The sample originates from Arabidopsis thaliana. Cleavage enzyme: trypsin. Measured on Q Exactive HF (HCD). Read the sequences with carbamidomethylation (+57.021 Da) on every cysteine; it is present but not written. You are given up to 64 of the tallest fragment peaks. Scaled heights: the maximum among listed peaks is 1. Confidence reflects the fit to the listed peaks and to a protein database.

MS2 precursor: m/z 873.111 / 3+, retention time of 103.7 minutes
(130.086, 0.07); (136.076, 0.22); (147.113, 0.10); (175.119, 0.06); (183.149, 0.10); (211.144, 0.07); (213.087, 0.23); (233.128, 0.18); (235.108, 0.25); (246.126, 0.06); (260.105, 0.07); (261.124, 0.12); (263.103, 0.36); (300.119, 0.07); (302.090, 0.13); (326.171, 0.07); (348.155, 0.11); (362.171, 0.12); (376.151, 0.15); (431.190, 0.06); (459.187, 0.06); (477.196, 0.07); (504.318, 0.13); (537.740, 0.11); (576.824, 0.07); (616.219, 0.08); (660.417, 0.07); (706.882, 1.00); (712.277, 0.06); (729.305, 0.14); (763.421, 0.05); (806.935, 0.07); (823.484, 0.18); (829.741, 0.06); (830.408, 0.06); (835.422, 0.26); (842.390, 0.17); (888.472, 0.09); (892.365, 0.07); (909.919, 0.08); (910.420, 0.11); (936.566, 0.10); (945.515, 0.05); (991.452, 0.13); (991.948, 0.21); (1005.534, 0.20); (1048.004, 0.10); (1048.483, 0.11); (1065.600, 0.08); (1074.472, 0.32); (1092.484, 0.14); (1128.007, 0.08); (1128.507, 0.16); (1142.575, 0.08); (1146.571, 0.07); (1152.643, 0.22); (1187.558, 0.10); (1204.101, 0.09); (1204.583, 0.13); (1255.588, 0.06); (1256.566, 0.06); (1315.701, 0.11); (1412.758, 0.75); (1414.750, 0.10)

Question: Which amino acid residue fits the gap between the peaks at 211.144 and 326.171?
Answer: The observed gap, 115.027, agrees with the residue mass of aspartate (D), 115.027.

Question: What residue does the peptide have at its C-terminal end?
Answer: K, lysine.

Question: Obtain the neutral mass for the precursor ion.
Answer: The calculation (m/z − 1.00728) × 3 returns 2616.311 Da.

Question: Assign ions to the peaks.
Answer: 130.086 y1-NH3+; 136.076 imm(Y); 147.113 y1+; 183.149 a2+; 211.144 b2+; 213.087 internal PD; 233.128 internal PY-CO; 261.124 internal PY; 300.119 internal PDS; 326.171 b3+; 348.155 internal PYS; 477.196 internal PYSE; 504.318 y4+; 576.824 y9++; 616.219 internal PDSNSD; 660.417 y5+; 706.882 y11++; 712.277 b7-NH3+; 729.305 b7+; 763.421 y12++; 806.935 y13++; 823.484 y6+; 842.390 b8+; 888.472 y14++; 936.566 y7+; 1065.600 y8+; 1074.472 b10-H2O+; 1092.484 b10+; 1146.571 y19++; 1152.643 y9+; 1187.558 b11-H2O+; 1204.101 y20++; 1315.701 y10+; 1412.758 y11+

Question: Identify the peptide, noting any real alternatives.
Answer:
1) LPDSNSDLYSIPYSEIYRPFLK	98%